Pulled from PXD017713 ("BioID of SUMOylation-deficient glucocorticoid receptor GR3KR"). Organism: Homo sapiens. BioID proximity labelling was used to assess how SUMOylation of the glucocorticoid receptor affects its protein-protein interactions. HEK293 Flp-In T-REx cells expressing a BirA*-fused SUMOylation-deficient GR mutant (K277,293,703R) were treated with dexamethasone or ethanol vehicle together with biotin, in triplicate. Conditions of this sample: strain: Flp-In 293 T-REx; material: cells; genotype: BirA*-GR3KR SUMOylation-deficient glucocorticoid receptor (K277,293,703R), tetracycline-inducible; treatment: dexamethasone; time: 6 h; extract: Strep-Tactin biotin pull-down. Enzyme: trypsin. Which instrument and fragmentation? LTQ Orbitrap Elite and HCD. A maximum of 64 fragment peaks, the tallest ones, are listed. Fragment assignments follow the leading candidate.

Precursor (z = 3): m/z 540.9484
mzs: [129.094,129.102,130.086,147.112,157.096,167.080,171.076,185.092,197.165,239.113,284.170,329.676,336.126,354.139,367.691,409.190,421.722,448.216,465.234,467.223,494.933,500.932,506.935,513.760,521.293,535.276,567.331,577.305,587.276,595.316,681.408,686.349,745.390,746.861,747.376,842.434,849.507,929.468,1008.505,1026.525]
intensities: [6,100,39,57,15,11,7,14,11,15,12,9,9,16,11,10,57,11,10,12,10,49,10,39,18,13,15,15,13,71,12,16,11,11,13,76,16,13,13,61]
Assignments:
- 129.102: y1-H2O
- 130.086: y1-NH3
- 147.112: y1
- 157.096: internal PS-CO
- 167.080: internal PS-H2O
- 185.092: internal PS
- 239.113: internal TH
- 329.676: y6 2+
- 336.126: internal DTH-H2O
- 354.139: internal DTH
- 421.722: y8 2+
- 465.234: y9 2+
- 467.223: internal IDTH
- 513.760: y10 2+
- 521.293: y5
- 535.276: prec-NH3 3+
- 577.305: b5-H2O
- 595.316: b5
- 745.390: y7
- 746.861: y14 2+
- 842.434: y8
- 929.468: y9
- 1008.505: y10-H2O
- 1026.525: y10
Shortlist:
1) KIDTHPSPSHSSTVK, probability 99%
Elemental formula: C69H113N21O24
Calculated monoisotopic mass: 1619.8267 Da
Error: -2.1 ppm
Matched intensity: 76%
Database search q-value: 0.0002
Source protein: THO complex subunit 2 (THOC2, Q8NI27)
Location: 1411-1425
Species: Homo sapiens
Neutral mass: 1619.823 Da
Residues whose order the peaks leave open: I2-H5, S11-V14